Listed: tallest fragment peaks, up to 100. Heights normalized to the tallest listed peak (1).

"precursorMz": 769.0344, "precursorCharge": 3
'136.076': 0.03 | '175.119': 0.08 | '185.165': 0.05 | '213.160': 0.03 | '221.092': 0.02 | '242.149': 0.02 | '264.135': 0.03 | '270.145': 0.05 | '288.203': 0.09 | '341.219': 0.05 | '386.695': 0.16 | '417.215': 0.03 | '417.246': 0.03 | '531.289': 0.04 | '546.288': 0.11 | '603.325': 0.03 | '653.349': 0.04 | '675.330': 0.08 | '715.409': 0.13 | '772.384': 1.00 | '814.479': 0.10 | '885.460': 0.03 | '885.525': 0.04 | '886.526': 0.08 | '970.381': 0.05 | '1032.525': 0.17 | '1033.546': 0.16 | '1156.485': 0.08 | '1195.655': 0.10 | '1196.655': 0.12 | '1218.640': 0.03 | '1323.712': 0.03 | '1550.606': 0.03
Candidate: YGSETSDFTVSVFIPEEELR (prob. 0.99)
Modified residues: none | Molecular formula: C103H153N23O37 | Monoisotopic mass: 2304.0798 Da | Share of listed intensity explained: 63% | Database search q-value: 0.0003 | Organism: Mus musculus | Measured neutral mass: 2304.081 Da | Stretches of unproven order: Y1-G2, S3-V10, S11-V12
Assigned peaks:
imm. Y	136.076
y1	175.119
b2	221.092
y2	288.203
y6 2+	386.695
y3	417.246
y4	546.288
y5	675.330
y6	772.384
y7	885.460
b9-H2O	970.381
y8	1032.525
b11-H2O	1156.485
y10	1218.640
Further peaks fit a co-eluting peptide: VIQYFAVIAAIGDR (2+), giving b2 213.160, b3 341.219, y5 531.289, y7 715.409, y8 814.479, y12 1323.712

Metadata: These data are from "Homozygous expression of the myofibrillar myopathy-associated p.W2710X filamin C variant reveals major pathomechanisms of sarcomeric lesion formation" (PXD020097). Organism of origin: Mus musculus. Laser microdissection of type I and II soleus fiber sarcoplasm; formic acid lysis, reduction/alkylation, tryptic digestion; ~200 ng peptides on UltiMate 3000 nano LC coupled to Q Exactive, label-free DDA; Mascot search, spectral counting. Sample conditions: material: soleus muscle fiber sarcoplasm, laser-microdissected; extract: tryptic digest. Enzyme used for proteolysis: trypsin. Which instrument? Q Exactive.